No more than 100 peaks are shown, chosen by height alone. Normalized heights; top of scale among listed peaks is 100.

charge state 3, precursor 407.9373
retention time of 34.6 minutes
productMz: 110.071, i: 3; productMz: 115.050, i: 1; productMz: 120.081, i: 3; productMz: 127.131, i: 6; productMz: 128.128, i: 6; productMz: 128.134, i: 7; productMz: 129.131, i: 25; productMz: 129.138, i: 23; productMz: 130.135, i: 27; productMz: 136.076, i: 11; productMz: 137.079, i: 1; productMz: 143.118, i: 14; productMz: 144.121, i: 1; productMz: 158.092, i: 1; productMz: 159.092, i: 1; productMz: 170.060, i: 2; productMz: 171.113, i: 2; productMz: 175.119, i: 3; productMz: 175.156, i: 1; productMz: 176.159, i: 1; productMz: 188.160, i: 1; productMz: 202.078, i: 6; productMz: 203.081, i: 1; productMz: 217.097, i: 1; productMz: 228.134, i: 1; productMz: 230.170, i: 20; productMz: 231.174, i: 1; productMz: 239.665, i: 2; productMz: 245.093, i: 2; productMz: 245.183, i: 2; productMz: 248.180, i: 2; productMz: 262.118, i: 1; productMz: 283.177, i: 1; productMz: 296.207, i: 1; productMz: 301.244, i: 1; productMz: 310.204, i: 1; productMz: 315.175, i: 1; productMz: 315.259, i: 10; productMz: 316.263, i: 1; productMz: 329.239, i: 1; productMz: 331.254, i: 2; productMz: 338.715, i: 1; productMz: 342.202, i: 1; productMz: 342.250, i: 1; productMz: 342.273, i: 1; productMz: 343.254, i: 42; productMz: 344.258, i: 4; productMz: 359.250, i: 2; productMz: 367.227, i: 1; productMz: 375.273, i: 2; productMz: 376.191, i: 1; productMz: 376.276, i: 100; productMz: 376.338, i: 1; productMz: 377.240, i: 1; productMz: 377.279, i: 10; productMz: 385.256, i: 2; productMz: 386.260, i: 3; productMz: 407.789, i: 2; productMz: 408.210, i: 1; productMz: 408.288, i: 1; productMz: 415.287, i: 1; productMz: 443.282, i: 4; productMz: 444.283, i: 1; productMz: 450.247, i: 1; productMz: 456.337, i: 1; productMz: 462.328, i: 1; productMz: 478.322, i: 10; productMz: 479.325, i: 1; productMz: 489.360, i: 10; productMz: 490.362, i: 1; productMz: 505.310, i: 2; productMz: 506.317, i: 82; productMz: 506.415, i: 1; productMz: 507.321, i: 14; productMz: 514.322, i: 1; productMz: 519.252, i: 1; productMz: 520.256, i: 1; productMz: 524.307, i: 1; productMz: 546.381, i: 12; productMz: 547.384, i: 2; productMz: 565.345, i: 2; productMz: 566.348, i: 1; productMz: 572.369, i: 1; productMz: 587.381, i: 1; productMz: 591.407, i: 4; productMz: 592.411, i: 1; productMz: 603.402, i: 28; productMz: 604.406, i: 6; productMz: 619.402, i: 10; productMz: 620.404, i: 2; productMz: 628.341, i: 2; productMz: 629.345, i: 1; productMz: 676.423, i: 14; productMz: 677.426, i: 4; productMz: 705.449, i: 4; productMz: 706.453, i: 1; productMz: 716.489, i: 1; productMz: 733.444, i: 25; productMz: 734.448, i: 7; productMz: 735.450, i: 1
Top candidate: (tmt)-LYIGGIK(tmt)
Assignment confidence: secure, 99%
Formula: C53[13C]8H102N10[15N]2O13; Theoretical neutral mass: 1220.7898 Da; Explained intensity: 88%; From protein: Large ribosomal subunit protein bL25 (rplY, A0A1Z3W7D0); Position in protein: 153-159; Neutral mass: 1220.790 Da
Peaks accounted for:
115.050: internal-GG
127.131: reporter
128.128: reporter
128.134: reporter
129.131: reporter
129.138: reporter
130.135: reporter
136.076: imm. Y
137.079: imm. Y 13C
143.118: internal-IG-CO
144.121: internal-IG-CO 13C
171.113: internal-IG
228.134: internal-IGG
230.170: cleaved tag
231.174: cleaved tag 13C
245.183: y2++
315.259: a1
316.263: a1 13C
343.254: b1
344.258: b1 13C
359.250: y1-NH3
376.276: y1
377.279: y1 13C
478.322: a2
479.325: a2 13C
489.360: y2
490.362: y2 13C
506.317: b2
507.321: b2 13C
546.381: y3
547.384: y3 13C
591.407: a3
592.411: a3 13C
603.402: y4
604.406: y4 13C
619.402: b3
620.404: b3 13C
676.423: b4
677.426: b4 13C
705.449: a5
706.453: a5 13C
716.489: y5
733.444: b5
734.448: b5 13C
735.450: b5 13C2

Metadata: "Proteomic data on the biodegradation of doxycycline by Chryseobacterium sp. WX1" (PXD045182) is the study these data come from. The analysed material came from Chryseobacterium sp. P567. Sample conditions: strain: WX1; material: cells; time: 24 h; medium: doxycycline degradation medium. The proteins had been digested by trypsin. Peptides were fragmented with HCD and the spectra were recorded on Orbitrap Exploris 480.